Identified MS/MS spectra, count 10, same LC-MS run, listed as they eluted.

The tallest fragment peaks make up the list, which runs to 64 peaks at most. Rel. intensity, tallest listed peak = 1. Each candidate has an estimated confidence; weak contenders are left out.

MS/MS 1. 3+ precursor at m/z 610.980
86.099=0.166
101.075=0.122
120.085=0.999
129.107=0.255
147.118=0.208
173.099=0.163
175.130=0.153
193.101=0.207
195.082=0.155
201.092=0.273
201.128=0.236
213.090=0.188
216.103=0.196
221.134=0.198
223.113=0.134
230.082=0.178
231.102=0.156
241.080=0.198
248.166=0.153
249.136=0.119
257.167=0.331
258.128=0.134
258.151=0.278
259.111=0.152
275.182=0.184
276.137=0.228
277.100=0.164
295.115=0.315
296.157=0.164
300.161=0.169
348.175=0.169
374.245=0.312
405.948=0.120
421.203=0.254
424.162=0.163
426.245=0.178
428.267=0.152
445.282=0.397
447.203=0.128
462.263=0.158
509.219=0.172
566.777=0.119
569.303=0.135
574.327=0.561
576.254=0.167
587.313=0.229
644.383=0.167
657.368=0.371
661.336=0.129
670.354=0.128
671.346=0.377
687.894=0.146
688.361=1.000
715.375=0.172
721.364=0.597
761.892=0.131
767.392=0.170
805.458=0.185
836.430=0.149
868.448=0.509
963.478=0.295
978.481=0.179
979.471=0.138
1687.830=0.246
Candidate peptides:
#1 KTELDTFQFM(ox)EAVQK (prob. 99%)
Calculated mass: 1829.8870 Da; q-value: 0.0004
Peak annotations: imm L/I 86.099, imm Q 101.075, imm F 120.085, y1-H2O 129.107, y1 147.118, y2-H2O 257.167, y2-NH3 258.151, internal-EAV 300.161, y3 374.245, internal-FM(ox)E 424.162, y4 445.282, internal-M(ox)EAV 447.203, b5-H2O 569.303, y5 574.327, b5 587.313, y6-CH4SO 657.368, b6-H2O 670.354, b6 688.361, y6 721.364, y8-H2O 978.481, y8-NH3 979.471

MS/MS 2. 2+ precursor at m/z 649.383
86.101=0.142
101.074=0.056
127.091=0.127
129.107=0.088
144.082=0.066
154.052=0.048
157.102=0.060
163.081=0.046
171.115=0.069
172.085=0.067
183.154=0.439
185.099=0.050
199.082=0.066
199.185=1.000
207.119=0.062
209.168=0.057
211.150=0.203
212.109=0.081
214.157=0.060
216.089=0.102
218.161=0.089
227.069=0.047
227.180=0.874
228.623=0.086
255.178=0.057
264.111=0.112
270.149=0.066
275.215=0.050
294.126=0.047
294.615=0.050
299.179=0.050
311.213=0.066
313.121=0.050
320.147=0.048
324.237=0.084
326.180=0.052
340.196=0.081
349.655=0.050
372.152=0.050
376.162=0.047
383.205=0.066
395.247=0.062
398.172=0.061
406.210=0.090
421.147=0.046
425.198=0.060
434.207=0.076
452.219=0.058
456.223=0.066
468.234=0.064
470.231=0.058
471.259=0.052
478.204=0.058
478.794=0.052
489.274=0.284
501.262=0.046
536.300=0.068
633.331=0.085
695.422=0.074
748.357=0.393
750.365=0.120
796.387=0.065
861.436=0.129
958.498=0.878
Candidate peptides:
#1 LIIPIDGSPSSAK (prob. 99%)
Calculated mass: 1296.7289 Da; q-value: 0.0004
Peak annotations: y1-H2O 129.107, internal-IP-CO 183.154, a2 199.185, b2-H2O 209.168, internal-IP 211.150, b2 227.180, internal-IIP 324.237, internal-PID 326.180, internal-PIDG 383.205, internal-PIDGS 470.231, y5-H2O 471.259, y5 489.274, y11^2+ 536.300, y7 633.331, y8 748.357, y9 861.436, y10 958.498

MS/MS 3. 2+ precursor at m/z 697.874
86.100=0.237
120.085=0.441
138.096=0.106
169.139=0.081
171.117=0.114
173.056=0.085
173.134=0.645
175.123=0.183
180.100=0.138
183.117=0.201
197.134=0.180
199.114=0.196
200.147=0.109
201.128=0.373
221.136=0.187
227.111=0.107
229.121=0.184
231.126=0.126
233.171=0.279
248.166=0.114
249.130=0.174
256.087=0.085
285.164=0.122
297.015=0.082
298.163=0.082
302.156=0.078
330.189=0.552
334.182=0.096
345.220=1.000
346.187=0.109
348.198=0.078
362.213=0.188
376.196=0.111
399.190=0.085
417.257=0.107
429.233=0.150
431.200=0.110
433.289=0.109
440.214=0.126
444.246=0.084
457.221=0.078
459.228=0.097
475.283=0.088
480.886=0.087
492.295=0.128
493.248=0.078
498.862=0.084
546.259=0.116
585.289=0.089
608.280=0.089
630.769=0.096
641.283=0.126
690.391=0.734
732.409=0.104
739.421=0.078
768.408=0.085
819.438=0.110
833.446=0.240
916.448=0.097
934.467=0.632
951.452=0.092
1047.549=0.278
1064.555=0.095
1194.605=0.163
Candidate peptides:
#1 VTFLDEPTFPTK (prob. 99%)
Calculated mass: 1393.7129 Da; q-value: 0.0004
Peak annotations: imm L/I 86.100, imm F 120.085, internal-PT-CO 171.117, a2 173.134, b2-H2O 183.117, internal-PT 199.114, b2 201.128, internal-TF-CO 221.136, internal-EP 227.111, internal-LD 229.121, y2 248.166, internal-TF 249.130, b3-H2O 330.189, y3 345.220, internal-PTF 346.187, b3 348.198, internal-TFL 362.213, internal-FLD 376.196, y8-NH3^2+ 459.228, y4 492.295, y6 690.391, y7 819.438, y8-H2O 916.448, y8 934.467, y9 1047.549, y10 1194.605

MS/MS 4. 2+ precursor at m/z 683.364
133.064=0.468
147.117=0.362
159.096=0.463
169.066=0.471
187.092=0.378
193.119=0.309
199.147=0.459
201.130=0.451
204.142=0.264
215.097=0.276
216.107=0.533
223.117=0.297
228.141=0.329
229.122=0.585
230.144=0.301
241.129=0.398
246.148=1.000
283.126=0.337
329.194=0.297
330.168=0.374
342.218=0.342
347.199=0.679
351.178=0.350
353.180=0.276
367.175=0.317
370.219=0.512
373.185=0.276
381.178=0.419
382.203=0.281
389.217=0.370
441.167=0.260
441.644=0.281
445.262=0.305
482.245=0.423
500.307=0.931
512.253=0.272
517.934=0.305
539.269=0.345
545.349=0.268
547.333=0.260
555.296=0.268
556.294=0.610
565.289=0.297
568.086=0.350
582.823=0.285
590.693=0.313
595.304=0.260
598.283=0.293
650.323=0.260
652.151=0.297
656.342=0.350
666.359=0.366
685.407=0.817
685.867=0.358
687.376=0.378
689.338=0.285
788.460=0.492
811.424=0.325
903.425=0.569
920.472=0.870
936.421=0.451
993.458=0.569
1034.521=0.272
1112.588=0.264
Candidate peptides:
#1 GQAANITYTVTNL (prob. 90%)
Calculated mass: 1364.6936 Da; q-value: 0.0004
Peak annotations: b2-NH3 169.066, y2-H2O 228.141, y2-NH3 229.122, y2 246.148, y3-H2O 329.194, y3-NH3 330.168, y3 347.199, internal-AANI 370.219, y5 547.333, b6 555.296, b7 656.342, y7 811.424, b9-NH3 903.425, b9 920.472

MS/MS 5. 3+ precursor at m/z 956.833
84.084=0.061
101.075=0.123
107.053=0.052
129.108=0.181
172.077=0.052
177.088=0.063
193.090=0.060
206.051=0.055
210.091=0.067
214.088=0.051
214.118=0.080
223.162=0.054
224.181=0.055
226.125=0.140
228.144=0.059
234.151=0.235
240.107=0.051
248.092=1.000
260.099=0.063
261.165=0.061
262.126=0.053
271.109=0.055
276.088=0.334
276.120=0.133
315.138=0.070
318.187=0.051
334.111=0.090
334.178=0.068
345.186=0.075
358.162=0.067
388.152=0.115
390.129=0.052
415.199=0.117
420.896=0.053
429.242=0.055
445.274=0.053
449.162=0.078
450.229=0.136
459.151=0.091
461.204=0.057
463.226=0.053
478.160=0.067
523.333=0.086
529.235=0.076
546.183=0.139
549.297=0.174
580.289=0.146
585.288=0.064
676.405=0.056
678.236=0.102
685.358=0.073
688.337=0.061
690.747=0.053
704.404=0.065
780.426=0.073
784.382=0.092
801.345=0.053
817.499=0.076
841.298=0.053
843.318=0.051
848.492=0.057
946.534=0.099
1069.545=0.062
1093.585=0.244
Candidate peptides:
#1 KILGEYLEQASGVSDGQSTGSVIVSESK (prob. 90%)
Calculated mass: 2867.4400 Da; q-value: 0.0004
Peak annotations: imm K-NH3 84.084, imm Q 101.075, y1-H2O 129.108, b2-H2O 224.181, y2 234.151, y3-H2O 345.186, internal-SDGQ 388.152, internal-IVSE 429.242, y4 450.229, internal-LGEY 463.226, b5-H2O 523.333, y5 549.297, y14-H2O^2+ 688.337, b6 704.404, b7 817.499, y8 848.492, b8 946.534, y11 1093.585

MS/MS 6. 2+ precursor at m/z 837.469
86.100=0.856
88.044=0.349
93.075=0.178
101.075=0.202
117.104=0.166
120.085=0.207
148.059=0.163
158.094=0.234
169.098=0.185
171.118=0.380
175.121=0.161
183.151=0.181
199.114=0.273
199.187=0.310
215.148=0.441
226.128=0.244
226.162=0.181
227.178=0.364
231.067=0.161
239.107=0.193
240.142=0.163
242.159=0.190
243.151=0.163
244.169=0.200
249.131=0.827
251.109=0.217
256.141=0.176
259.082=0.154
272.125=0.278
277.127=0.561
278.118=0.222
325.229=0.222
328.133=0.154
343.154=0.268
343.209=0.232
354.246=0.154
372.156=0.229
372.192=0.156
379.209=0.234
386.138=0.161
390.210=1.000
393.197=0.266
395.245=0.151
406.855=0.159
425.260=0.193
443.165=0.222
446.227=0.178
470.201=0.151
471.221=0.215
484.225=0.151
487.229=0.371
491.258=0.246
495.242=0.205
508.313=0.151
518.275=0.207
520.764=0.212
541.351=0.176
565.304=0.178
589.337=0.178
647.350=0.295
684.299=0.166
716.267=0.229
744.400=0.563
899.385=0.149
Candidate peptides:
#1 EFLVQVITPGVTNEK (prob. 85%)
#2 other (prob. 15%)
Calculated mass: 1672.9036 Da; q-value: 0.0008
Peak annotations: imm L/I 86.100, imm Q 101.075, imm F 120.085, a2 249.131, b2 277.127, y3-H2O 372.192, b3 390.210, y4 491.258, y6 647.350, y7 744.400

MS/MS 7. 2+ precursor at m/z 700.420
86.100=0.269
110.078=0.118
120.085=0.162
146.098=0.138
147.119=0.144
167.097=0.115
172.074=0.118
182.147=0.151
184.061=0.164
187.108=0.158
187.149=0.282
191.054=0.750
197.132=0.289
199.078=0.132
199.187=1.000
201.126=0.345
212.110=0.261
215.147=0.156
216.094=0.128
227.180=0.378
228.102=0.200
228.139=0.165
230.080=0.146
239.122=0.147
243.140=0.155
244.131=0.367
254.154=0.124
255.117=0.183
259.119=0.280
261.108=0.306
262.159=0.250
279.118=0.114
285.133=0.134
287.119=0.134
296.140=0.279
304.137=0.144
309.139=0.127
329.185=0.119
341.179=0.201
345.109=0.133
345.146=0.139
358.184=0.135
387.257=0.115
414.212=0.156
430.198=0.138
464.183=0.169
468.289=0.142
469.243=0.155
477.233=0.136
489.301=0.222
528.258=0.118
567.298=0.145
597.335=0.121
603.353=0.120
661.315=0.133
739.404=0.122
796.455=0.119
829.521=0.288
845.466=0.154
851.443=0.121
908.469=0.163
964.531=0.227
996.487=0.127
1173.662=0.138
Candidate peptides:
#1 LITNEILNQLTK (prob. 90%)
Calculated mass: 1398.8082 Da; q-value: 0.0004
Peak annotations: a1 86.100, a2 199.187, b2 227.180, y4 489.301, y5 603.353, y7 829.521, y10 1173.662

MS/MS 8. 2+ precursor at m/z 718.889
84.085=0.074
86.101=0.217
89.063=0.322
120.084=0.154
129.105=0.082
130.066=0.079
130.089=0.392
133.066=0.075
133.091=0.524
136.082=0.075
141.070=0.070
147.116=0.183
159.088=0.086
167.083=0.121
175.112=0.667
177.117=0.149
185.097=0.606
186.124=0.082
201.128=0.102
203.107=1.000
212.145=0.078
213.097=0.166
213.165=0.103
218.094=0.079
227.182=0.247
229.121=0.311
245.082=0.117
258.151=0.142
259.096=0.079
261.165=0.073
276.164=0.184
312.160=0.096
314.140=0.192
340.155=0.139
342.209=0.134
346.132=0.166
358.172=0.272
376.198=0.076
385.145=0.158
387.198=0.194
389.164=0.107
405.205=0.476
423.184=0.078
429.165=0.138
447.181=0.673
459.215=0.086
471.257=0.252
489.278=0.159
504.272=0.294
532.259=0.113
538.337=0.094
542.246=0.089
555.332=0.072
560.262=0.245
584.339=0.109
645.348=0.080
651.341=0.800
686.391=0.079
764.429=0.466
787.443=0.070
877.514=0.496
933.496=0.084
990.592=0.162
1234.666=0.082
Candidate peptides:
#1 TTEDILLFVEEK (prob. 99%)
Calculated mass: 1435.7446 Da; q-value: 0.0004
Peak annotations: imm F 120.084, y1-H2O 129.105, y1-NH3 130.089, y1 147.116, a2 175.112, b2-H2O 185.097, internal-DI-CO 201.128, b2 203.107, internal-IL 227.182, internal-DI 229.121, internal-ED 245.082, y2-H2O 258.151, internal-EE 259.096, internal-LF 261.165, y2 276.164, b3-H2O 314.140, internal-DIL 342.209, internal-TED 346.132, internal-FVE 376.198, y3-H2O 387.198, y3 405.205, b4-H2O 429.165, b4 447.181, internal-TEDI 459.215, internal-EDIL 471.257, internal-LFVE 489.278, y4 504.272, b5-H2O 542.246, b5 560.262, y5 651.341, y6 764.429, y7 877.514, b8 933.496, y8 990.592, y10 1234.666

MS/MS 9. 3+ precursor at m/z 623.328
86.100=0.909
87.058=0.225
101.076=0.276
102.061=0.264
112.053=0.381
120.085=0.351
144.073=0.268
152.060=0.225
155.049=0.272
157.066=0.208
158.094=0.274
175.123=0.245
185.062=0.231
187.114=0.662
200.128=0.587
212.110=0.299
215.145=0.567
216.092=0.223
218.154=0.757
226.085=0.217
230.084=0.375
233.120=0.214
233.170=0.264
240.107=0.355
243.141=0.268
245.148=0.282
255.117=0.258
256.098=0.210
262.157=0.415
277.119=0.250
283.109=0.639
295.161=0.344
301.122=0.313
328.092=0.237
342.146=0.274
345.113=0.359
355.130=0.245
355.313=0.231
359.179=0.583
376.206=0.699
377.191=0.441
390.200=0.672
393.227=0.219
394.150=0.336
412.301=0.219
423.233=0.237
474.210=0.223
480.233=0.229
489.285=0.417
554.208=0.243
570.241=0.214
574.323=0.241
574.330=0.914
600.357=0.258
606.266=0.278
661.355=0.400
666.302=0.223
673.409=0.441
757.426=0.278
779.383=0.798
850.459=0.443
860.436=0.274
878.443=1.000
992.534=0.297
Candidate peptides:
#1 EIAEYFEEALVIAGDAK (prob. 90%)
Calculated mass: 1866.9251 Da; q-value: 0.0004
Peak annotations: imm L/I 86.100, imm F 120.085, y3-H2O^2+ 158.094, a2 215.145, y2 218.154, b2 243.141, y4 390.200, y6 574.323, b5 606.266, y7 673.409

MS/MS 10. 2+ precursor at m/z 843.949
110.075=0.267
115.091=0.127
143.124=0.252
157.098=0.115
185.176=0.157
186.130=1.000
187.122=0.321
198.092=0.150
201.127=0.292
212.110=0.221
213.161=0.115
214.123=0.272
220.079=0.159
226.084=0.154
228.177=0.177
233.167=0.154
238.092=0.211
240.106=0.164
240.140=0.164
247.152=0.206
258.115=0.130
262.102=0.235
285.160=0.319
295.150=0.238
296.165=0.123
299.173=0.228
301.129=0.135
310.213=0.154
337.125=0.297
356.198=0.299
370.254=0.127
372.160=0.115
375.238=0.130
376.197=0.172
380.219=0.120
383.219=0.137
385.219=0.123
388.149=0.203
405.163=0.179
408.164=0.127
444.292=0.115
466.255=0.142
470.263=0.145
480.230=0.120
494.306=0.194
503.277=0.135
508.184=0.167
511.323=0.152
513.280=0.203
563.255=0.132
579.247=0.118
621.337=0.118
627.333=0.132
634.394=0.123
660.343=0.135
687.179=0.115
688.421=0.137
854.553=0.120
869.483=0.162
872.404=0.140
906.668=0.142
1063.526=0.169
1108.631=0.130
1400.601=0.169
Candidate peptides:
#1 NVAAFLDSFVELAYK (prob. 90%)
Calculated mass: 1685.8665 Da; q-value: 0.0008
Peak annotations: a2 186.130, b2 214.123, b3 285.160, b4 356.198, internal-FLD 376.197, y4 494.306, b5 503.277, y7 869.483

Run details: The study catalogues the global proteome of the saprophytic spirochete Leptospira biflexa serovar Patoc strain Patoc 1 (Paris). It compares the proteome with that of pathogenic Leptospira interrogans by orthology analysis. The runs are gel sections of SDS-PAGE lanes of L. biflexa protein samples. Experimental condition: organism: Leptospira biflexa; strain: serovar Patoc strain Patoc 1 (Paris); fraction: gel section 9. The peptides come from proteins digested with trypsin. The instrument used was Q Exactive.